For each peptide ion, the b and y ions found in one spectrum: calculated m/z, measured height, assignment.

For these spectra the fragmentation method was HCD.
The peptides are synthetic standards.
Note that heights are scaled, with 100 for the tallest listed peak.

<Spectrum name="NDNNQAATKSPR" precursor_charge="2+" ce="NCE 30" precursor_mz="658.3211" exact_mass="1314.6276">
<mz_values>175.12 230.08 272.17 344.12 359.20 365.71 458.16 486.76 487.30 543.79 586.22 588.35 601.30 657.26 659.38 728.30 730.42 858.48 972.52 1044.47 1086.57</mz_values>
<intensity_values>8 35 43 12 100 3 24 19 19 82 15 51 36 8 74 6 96 38 27 8 11</intensity_values>
<ion>"y1+" "b2+" "y2+" "b3+" "y3+" "y7++" "b4+" "y9++" "y4+" "y10++" "b5+" "y5+" "y11++" "b6+" "y6+" "b7+" "y7+" "y8+" "y9+" "b10+" "y10+"</ion>
</Spectrum>

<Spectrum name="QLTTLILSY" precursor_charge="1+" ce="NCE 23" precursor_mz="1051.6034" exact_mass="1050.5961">
<mz_values>242.15 269.11 343.20 382.20 444.25 495.28 557.33 608.37 670.41 709.41 783.50 810.46 870.53</mz_values>
<intensity_values>3 1 4 2 6 4 49 5 100 5 70 4 43</intensity_values>
<ion>"b2+" "y2+" "b3+" "y3+" "b4+" "y4+" "b5+" "y5+" "b6+" "y6+" "b7+" "y7+" "b8+"</ion>
</Spectrum>

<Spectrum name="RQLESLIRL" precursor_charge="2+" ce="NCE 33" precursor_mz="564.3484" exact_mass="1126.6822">
<mz_values>132.10 285.17 288.20 307.67 398.25 401.29 420.75 498.80 514.37 527.29 601.40 614.33 727.41 730.45 840.49 843.53 971.59</mz_values>
<intensity_values>8 7 12 4 5 6 2 73 4 35 43 39 100 28 64 36 56</intensity_values>
<ion>"y1+" "b2+" "y2+" "b5++" "b3+" "y3+" "b7++" "b8++" "y4+" "b4+" "y5+" "b5+" "b6+" "y6+" "b7+" "y7+" "y8+"</ion>
</Spectrum>

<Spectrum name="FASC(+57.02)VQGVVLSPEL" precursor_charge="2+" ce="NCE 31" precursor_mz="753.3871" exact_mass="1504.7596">
<mz_values>132.10 219.11 261.14 306.14 358.20 445.23 466.18 558.31 565.24 657.38 693.30 750.32 849.39 948.46 1061.54 1148.58</mz_values>
<intensity_values>2 3 5 2 100 30 2 2 3 5 4 4 10 6 2 1</intensity_values>
<ion>"y1+" "b2+" "y2+" "b3+" "y3+" "y4+" "b4+" "y5+" "b5+" "y6+" "b6+" "b7+" "b8+" "b9+" "b10+" "b11+"</ion>
</Spectrum>

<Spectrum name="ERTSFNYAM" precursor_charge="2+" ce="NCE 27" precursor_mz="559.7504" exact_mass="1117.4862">
<mz_values>150.06 221.10 368.17 449.71 621.30 735.34 898.41 969.44</mz_values>
<intensity_values>81 42 16 26 15 100 98 61</intensity_values>
<ion>"y1+" "y2+" "b6++" "b7++" "b5+" "b6+" "b7+" "b8+"</ion>
</Spectrum>

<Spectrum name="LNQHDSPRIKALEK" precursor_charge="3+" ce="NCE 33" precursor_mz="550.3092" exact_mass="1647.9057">
<mz_values>147.11 228.13 276.16 356.19 389.24 460.28 474.74 477.81 493.25 521.32 531.28 578.84 588.37 595.33 608.28 630.84 647.37 687.39 701.46 711.40 751.91 768.42 954.61 1041.64 1156.67 1260.68 1293.73</mz_values>
<intensity_values>39 31 13 9 6 6 2 6 6 49 2 38 2 5 14 12 100 12 1 50 30 49 2 6 5 1 1</intensity_values>
<ion>"y1+" "b2+" "y2+" "b3+" "y3+" "y4+" "b8++" "y8++" "b4+" "y9++" "b9++" "y10++" "y5+" "b10++" "b5+" "b11++" "y11++" "b12++" "y6+" "y12++" "b13++" "y13++" "y8+" "y9+" "y10+" "b11+" "y11+"</ion>
</Spectrum>

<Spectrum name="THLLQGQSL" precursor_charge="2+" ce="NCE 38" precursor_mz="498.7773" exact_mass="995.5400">
<mz_values>110.07 132.10 219.13 239.11 352.20 433.23 465.28 593.34 650.36</mz_values>
<intensity_values>19 63 53 89 100 4 41 17 13</intensity_values>
<ion>"H immonium" "y1+" "y2+" "b2+" "b3+" "b8++" "b4+" "b5+" "b6+"</ion>
</Spectrum>